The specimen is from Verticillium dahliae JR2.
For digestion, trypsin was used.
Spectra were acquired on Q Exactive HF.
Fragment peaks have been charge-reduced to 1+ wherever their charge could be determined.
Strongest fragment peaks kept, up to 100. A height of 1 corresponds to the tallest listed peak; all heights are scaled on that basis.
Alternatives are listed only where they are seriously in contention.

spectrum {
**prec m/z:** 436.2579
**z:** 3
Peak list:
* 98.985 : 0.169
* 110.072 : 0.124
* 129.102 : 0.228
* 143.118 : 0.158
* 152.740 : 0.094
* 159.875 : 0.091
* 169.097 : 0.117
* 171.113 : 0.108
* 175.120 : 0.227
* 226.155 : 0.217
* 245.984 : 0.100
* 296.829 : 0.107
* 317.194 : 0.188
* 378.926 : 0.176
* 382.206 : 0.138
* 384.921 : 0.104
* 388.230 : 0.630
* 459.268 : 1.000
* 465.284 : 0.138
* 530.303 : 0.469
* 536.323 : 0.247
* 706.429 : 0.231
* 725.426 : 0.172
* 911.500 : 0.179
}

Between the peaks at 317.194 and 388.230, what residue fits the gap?
Observed difference: 71.036. Matching residue: alanine (A). Residue mass: 71.037.

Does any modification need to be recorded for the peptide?
No.

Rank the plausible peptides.
VAPKPAAAAAAAAAR
Reliability: firm, 99%

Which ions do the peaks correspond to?
mz,ion
143.118,a2
169.097,internal-AP
171.113,b2
175.120,y1
226.155,internal-PK
317.194,y3
388.230,y4
459.268,y5
465.284,internal-PKPAA
530.303,y6
536.323,internal-PKPAAA
706.429,b8
911.500,y11

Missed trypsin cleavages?
Zero.

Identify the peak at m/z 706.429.
The ion b8 gives the peak at m/z 706.429; it corresponds to the first 8 residues (VAPKPAAA), charge 1+.

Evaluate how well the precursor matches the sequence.
The error is +0.1 ppm relative to the theoretical m/z of 436.2578.

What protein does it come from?
Pyruvate dehydrogenase complex protein X component (VDGE_06414, A0A444RM54), residues 391 to 405; it is shared, with other genes numbering 1.